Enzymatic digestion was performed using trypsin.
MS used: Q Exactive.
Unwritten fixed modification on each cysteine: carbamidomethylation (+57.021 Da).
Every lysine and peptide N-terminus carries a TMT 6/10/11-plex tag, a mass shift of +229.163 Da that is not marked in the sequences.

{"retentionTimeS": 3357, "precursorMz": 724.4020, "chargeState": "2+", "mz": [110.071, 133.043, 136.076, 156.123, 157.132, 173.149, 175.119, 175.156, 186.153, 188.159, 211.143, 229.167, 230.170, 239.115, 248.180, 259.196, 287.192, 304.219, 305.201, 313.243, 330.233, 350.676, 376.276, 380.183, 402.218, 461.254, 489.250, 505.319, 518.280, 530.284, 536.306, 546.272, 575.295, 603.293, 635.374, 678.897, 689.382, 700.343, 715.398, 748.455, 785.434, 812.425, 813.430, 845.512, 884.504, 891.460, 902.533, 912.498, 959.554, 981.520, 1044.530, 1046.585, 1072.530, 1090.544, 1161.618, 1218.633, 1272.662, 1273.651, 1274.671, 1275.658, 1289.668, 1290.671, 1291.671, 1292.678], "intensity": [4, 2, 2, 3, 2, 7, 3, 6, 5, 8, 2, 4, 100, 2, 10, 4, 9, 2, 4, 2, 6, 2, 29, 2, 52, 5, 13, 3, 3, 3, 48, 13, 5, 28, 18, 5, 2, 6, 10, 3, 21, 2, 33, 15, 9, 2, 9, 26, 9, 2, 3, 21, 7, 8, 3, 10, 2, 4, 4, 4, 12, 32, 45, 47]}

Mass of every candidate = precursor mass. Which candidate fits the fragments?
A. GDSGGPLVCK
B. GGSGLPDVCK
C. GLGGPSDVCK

A fits best.

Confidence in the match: secure
Fragment matches:
376.276 → y1
536.306 → y2
635.374 → y3
748.455 → y4
845.512 → y5
902.533 → y6
959.554 → y7
1046.585 → y8
1161.618 → y9
287.192 → b1
402.218 → b2
489.250 → b3
546.272 → b4
603.293 → b5
700.343 → b6
813.430 → b7
912.498 → b8
1072.530 → b9
259.196 → a1
461.254 → a3
518.280 → a4
575.295 → a5
785.434 → a7
884.504 → a8
1044.530 → a9
715.398 → p-H2O++
211.143 → int(PL)
133.043 → imm. C(cam)
230.170 → tag ion